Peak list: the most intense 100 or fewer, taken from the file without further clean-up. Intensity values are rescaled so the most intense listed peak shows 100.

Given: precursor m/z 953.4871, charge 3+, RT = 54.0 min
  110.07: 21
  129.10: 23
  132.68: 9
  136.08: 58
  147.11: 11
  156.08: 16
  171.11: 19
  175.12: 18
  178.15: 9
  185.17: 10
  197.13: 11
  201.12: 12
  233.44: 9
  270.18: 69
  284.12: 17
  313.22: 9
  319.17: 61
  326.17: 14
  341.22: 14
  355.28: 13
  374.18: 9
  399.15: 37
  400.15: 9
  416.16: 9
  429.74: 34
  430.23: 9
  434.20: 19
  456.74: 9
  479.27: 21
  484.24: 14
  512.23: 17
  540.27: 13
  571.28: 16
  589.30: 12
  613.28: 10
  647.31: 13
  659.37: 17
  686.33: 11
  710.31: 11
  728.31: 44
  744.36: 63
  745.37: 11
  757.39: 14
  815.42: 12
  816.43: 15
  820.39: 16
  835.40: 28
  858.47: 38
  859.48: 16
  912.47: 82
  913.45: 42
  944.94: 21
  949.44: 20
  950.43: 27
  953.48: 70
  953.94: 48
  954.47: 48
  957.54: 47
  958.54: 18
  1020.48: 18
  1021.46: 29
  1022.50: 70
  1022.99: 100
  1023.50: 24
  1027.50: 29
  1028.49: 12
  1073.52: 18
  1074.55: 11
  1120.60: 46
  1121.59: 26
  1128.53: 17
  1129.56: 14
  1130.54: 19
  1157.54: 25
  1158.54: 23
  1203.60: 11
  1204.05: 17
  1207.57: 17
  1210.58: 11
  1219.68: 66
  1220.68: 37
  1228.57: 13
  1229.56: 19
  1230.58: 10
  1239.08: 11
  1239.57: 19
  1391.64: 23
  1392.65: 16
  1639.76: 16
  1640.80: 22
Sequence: KGSVTSVQAVYVPADDLTDPAPATTFAH
Reliability: 90%
Mods: none; Mass error: +9.1 ppm; Explained intensity: 42%; Backbone bonds with an ion: 13 of 27; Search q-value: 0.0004; Source protein: ATP synthase subunit beta, mitochondrial (ATP2, P00830); Residues: 334-361; Species: Saccharomyces cerevisiae; Precursor neutral mass: 2857.439 Da; Order not fixed by the main ion series: K1-V7, Q8-A9, P13-L17, A23-T25, F26-A27
Fragment assignments: 110.07 immonium H, 136.08 immonium Y, 156.08 y1, 284.12 int(PAD), 374.18 y3, 399.15 int(PADD), 400.15 int(PADD) isotope, 429.74 b9^2+, 456.74 y9^2+, 479.27 b10^2+, 589.30 int(PATTFA), 613.28 int(PADDLT), 647.31 y6, 659.37 b7, 744.36 y7, 745.37 y7 isotope, 815.42 y8, 820.39 y16^2+, 858.47 b9, 912.47 y9, 953.48 prec^3+, 957.54 b10, 958.54 b10 isotope, 1022.50 b20^2+, 1027.50 y10, 1120.60 b11, 1128.53 y11, 1219.68 b12, 1220.68 b12 isotope, 1639.76 y16

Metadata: Sample origin: Saccharomyces cerevisiae. Proteolytic enzyme: trypsin. MS/MS fragmentation: HCD.